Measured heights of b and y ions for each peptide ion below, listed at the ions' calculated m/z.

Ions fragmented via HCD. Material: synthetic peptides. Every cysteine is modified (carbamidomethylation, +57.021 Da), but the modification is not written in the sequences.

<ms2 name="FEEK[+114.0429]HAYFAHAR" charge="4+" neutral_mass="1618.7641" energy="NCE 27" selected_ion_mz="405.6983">
<masses>175.119 192.111 227.630 246.156 277.118 301.164 324.831 382.696 383.215 393.182 418.214 448.558 454.252 486.744 491.573 510.233 583.767 601.320 607.812 764.384 835.421 972.480 1019.458</masses>
<heights>24 50 18 62 54 33 10 62 100 4 62 37 100 92 35 8 8 96 17 39 24 7 5</heights>
<label>"y1" "y3++" "y4++" "y2" "b2" "y5++" "y8+++" "y6++" "y3" "b5++" "y7++" "y10+++" "y4" "y8++" "y11+++" "b7++" "b8++" "y5" "y9++" "y6" "y7" "y8" "b7"</label>
</ms2>

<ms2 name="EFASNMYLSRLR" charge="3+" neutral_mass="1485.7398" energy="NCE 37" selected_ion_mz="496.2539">
<masses>175.119 266.172 277.118 288.203 322.714 404.245 469.766 526.787 531.336 570.303 605.822 644.420 679.356 807.484 938.524</masses>
<heights>90 5 6 28 10 23 32 47 5 100 89 10 7 8 4</heights>
<label>"y1" "y4++" "b2" "y2" "y5++" "y6++" "y7++" "y8++" "y4" "y9++" "y10++" "y5" "y11++" "y6" "y7"</label>
</ms2>

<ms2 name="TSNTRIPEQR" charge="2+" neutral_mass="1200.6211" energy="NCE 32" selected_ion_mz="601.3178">
<masses>175.119 303.178 529.273 560.279 642.357 673.363 899.458 1027.517</masses>
<heights>25 100 38 12 12 12 75 12</heights>
<label>"y1" "y2" "y4" "b5" "y5" "b6" "b8" "b9"</label>
</ms2>

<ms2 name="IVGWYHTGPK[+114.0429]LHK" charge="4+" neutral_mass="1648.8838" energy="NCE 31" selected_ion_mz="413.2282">
<masses>147.113 213.160 284.172 368.727 397.256 398.884 447.761 460.911 479.918 516.291 597.823 690.862 719.373 736.446 793.468 894.516 1031.574</masses>
<heights>62 24 26 13 8 8 15 15 10 61 46 20 100 21 47 73 14</heights>
<label>"y1" "b2" "y2" "y5++" "y3" "y9+++" "y7++" "y10+++" "y11+++" "y8++" "y9++" "y10++" "y11++" "y5" "y6" "y7" "y8"</label>
</ms2>

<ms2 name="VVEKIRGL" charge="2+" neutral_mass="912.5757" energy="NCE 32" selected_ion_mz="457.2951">
<masses>132.102 199.144 293.705 328.187 345.224 358.227 407.761 458.309 586.404 715.446 814.515</masses>
<heights>1 17 5 2 6 7 26 18 34 100 18</heights>
<label>"y1" "b2" "y5++" "b3" "y3" "y6++" "y7++" "y4" "y5" "y6" "y7"</label>
</ms2>

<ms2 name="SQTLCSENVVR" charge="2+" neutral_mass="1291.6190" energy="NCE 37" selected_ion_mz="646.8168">
<masses>175.119 216.098 274.187 317.146 373.256 432.206 487.299 616.341 703.373 863.404 976.488 1077.536</masses>
<heights>30 75 12 26 5 2 24 13 51 100 47 66</heights>
<label>"y1" "b2" "y2" "b3" "y3" "y7++" "y4" "y5" "y6" "y7" "y8" "y9"</label>
</ms2>

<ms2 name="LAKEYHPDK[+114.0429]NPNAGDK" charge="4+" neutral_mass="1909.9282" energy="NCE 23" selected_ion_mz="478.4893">
<masses>147.113 185.128 262.140 301.151 319.161 371.698 390.198 390.523 399.540 436.209 437.554 442.266 469.905 479.241 490.564 504.241 507.920 531.599 533.578 576.276 585.281 588.948 598.807 599.955 601.294 605.329 655.828 742.388 799.863</masses>
<heights>7 9 3 100 25 12 54 9 2 2 19 8 9 63 10 14 19 9 3 46 27 17 8 40 23 3 77 20 3</heights>
<label>"y1" "b2" "y2" "y6++" "y3" "b6++" "y4" "y10+++" "b9+++" "y11+++" "b10+++" "b4" "b11+++" "y8++" "y12+++" "y5" "b12+++" "b13+++" "y13+++" "y14+++" "y10++" "b15+++" "b9++" "y15+++" "y6" "b5" "b10++" "b6" "y13++"</label>
</ms2>

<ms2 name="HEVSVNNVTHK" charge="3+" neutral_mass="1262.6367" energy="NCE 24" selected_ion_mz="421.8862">
<masses>147.113 267.109 276.642 284.172 299.669 333.664 356.690 366.177 385.219 390.685 406.225 440.220 449.741 453.209 484.288 490.743 499.275 552.278 559.273 563.796 598.331 666.321 712.374 780.363 980.480</masses>
<heights>8 18 3 12 11 6 38 15 69 17 5 3 2 100 29 3 8 57 5 4 42 32 46 30 3</heights>
<label>"y1" "b2" "b5++" "y2" "y5++" "b6++" "y6++" "b3" "y3" "b7++" "y7++" "b8++" "y8++" "b4" "y4" "b9++" "y9++" "b5" "b10++" "y10++" "y5" "b6" "y6" "b7" "b9"</label>
</ms2>

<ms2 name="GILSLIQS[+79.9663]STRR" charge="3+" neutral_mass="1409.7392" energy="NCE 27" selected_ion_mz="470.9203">
<masses>171.113 175.119 284.197 371.229 432.268 464.224 519.300 520.766 564.282 620.824 686.298 814.357</masses>
<heights>67 22 24 9 23 39 4 30 98 100 8 12</heights>
<label>"b2" "y1" "b3" "b4" "y3" "y7++" "y4" "y8++" "y9++" "y10++" "y5" "y6"</label>
</ms2>

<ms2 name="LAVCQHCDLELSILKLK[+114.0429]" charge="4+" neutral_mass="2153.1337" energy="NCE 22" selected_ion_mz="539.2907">
<masses>185.128 261.156 284.197 308.213 364.755 374.240 408.271 464.813 492.705 502.335 528.292 549.247 613.768 615.419 624.322 657.345 670.310 681.024 713.826 728.503 815.535 1226.529</masses>
<heights>40 14 5 11 14 13 11 10 6 42 7 10 74 100 8 40 28 90 42 28 38 7</heights>
<label>"b2" "y1" "b3" "y4++" "y5++" "y2" "y6++" "y7++" "b8++" "y3" "y12+++" "b9++" "b10++" "y4" "y14+++" "y15+++" "b11++" "y16+++" "b12++" "y5" "y6" "b10"</label>
</ms2>

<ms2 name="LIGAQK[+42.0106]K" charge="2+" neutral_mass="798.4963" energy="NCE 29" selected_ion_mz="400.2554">
<masses>147.113 227.175 284.197 317.218 343.713 445.277 516.314 573.336 686.420</masses>
<heights>5 9 2 20 2 4 6 100 14</heights>
<label>"y1" "b2" "b3" "y2" "y6++" "y3" "y4" "y5" "y6"</label>
</ms2>

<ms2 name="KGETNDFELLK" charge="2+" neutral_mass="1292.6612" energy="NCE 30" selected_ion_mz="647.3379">
<masses>147.113 260.197 315.166 373.281 461.201 502.324 517.743 530.257 645.284 649.392 764.419 792.352 921.395 1034.479 1147.563</masses>
<heights>100 91 6 57 19 18 8 17 27 59 44 32 75 79 38</heights>
<label>"y1" "y2" "b3" "y3" "b8++" "y4" "b9++" "b5" "b6" "y5" "y6" "b7" "b8" "b9" "b10"</label>
</ms2>

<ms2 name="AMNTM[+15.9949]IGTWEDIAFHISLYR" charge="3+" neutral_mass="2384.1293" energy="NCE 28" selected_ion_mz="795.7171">
<masses>175.119 203.085 317.128 338.182 394.724 418.175 468.259 503.777 538.298 560.319 565.211 617.833 651.382 678.295 682.354 775.394 788.441 825.917 854.428 910.970 935.510 984.488 1006.547 1035.012 1092.033 1119.631 1234.658 1363.700</masses>
<heights>9 17 11 6 6 9 8 7 22 9 14 6 16 9 11 35 26 14 100 56 23 26 25 15 14 7 9 7</heights>
<label>"y1" "b2" "b3" "y2" "y6++" "b4" "y7++" "y8++" "y4" "y9++" "b5" "y10++" "y5" "b6" "y11++" "y12++" "y6" "y13++" "y14++" "y15++" "y7" "y16++" "y8" "y17++" "y18++" "y9" "y10" "y11"</label>
</ms2>